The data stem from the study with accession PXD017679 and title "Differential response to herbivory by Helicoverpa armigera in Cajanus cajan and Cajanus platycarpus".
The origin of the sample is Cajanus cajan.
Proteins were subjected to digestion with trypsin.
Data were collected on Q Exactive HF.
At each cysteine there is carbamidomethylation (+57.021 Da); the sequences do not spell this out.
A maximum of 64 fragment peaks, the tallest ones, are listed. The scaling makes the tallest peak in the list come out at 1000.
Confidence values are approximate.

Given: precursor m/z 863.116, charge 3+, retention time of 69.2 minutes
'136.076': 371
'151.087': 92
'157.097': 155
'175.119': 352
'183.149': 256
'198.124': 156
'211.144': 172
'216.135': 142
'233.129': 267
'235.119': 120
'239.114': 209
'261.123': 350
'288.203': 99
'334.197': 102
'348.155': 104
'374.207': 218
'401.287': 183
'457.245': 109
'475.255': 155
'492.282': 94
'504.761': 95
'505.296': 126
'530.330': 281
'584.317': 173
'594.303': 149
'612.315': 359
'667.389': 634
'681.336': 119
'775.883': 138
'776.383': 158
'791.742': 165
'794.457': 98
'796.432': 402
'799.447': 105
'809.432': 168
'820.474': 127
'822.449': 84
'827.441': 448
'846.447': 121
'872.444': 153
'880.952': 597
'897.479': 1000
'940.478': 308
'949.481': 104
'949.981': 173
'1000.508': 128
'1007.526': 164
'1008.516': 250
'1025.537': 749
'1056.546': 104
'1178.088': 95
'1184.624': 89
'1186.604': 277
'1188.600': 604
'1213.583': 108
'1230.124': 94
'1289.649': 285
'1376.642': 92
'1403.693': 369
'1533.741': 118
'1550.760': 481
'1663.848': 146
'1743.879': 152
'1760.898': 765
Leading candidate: KSPYLTHPIFNTYQTEHELLR (prob. 99%)
PTMs: none
Formula: C119H179N31O34
Monoisotopic mass: 2586.3231 Da
Bonds covered: 19 of 20
Protein: Glycine cleavage system P protein (KK1_004834, A0A151TYW0)
Location: 538-558
Measured neutral mass: 2586.326 Da
Residues the ladder does not order: L5-T6
Annotation:
y7 897.48
y14 1760.90
y8 1025.54
y5 667.39
y9 1188.60
y14++ 880.95
y12 1550.76
b7 827.44
y6 796.43
immonium Y 136.08
y11 1403.69
int PYLTH 612.32
y1 175.12
int PY 261.12
y15-H2O++ 940.48
y10 1289.65
y4 530.33
y19++ 1186.60
int PY-CO 233.13
int PI-CO 183.15
y8-NH3 1008.52
int PYL 374.21
int TH 239.11
y3 401.29
y15++ 13C 949.98
b10-NH3++ 584.32
int PI 211.14
b7-H2O 809.43
y8-H2O 1007.53
y12++ 13C 776.38
b2-H2O 198.12
int PYLT 475.26
b3++ 157.10
y14-NH3++ 872.44
y14-NH3 1743.88
y13 1663.85
b2 216.14
y12++ 775.88
int HP 235.12
y12-NH3 1533.74
a7 799.45
y17++ 1056.55
y15++ 949.48
int SPY 348.16
y5++ 334.20
y2 288.20
y8-NH3++ 504.76
y19-NH3++ 1178.09
y20++ 1230.12